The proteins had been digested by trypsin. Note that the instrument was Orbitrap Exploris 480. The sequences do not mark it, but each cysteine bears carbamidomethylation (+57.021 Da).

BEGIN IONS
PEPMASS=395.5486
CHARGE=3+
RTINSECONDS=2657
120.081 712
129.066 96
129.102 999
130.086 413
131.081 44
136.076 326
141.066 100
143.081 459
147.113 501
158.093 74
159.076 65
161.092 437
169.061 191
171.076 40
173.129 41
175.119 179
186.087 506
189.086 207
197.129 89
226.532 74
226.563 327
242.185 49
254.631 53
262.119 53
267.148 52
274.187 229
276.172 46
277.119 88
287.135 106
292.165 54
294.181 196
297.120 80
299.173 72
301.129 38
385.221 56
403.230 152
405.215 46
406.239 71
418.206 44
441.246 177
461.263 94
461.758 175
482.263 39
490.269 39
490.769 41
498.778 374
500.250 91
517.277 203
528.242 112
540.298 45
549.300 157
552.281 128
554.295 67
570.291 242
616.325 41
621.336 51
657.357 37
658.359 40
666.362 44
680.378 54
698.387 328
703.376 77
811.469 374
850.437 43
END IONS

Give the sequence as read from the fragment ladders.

The neutral mass calculated from the precursor m/z 395.5486 and charge 3+ is 1183.624 Da.

y ladder from the C-terminus, baseline water + proton = 19.018:
y1 147.113: +128.095 = K
y2 294.181: +147.068 = F
y3 441.246: +147.065 = F
y4 570.291: +129.045 = E
y5 698.387: +128.096 = K
y6 811.469: +113.082 = L/I
The gap from the last y ion to the whole peptide (MH+) is 373.16, which corresponds to an open gap

Together the steps give (373.16 Da)LKEFFK, with each open stretch written as its mass. Any L could be I.

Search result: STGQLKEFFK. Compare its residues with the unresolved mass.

STGQ weighs 373.160, for the gap of 373.16.
The peptide's calculated mass is 1183.624 Da.

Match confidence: 99%
Matched peaks:
| m/z | ion |
|---|---|
| 147.113 | y1 |
| 294.181 | y2 |
| 441.246 | y3 |
| 570.291 | y4 |
| 698.387 | y5 |
| 811.469 | y6 |
| 406.239 | y6 2+ |
| 498.778 | y8 2+ |
| 549.300 | y9 2+ |
| 189.086 | b2 |
| 129.102 | y1-H2O |
| 130.086 | y1-NH3 |
| 276.172 | y2-H2O |
| 552.281 | y4-H2O |
| 680.378 | y5-H2O |
| 461.263 | y7-H2O 2+ |
| 461.758 | y7-NH3 2+ |
| 490.269 | y8-NH3 2+ |
| 540.298 | y9-H2O 2+ |
| 171.076 | b2-H2O |
| 299.173 | b6-H2O 2+ |
| 161.092 | a2 |
| 131.081 | internal-TG-CO |
| 141.066 | internal-TG-H2O |
| 158.093 | internal-GQ-CO |
| 159.076 | internal-TG |
| 186.087 | internal-GQ |
| 242.185 | internal-LK |
| 277.119 | internal-EF |
| 287.135 | internal-TGQ |
| 405.215 | internal-KEF |
| 120.081 | imm(F) |
| 490.769 | y8-NH3 2+ 13C |